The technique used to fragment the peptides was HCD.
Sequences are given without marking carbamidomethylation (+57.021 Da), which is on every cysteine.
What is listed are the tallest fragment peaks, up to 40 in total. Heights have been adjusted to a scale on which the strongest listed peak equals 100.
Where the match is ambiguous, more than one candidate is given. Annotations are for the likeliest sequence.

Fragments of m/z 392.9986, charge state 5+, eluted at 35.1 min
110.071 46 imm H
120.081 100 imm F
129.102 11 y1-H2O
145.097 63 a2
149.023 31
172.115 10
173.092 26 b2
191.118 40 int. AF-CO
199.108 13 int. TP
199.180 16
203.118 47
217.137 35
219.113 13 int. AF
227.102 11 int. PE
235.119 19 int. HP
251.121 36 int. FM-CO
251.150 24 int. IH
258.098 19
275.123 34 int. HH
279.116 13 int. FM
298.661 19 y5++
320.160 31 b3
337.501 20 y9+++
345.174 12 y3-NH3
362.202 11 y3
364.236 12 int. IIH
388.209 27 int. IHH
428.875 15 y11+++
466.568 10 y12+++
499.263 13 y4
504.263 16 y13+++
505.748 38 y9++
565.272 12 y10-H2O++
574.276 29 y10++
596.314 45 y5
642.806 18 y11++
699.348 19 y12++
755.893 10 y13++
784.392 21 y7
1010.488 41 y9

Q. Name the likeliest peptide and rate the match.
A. TAFMIIHHPESTPHQSK (very high, 99%)

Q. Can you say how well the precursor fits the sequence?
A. Referenced to the computed m/z of 392.9998, the error is -3.0 ppm.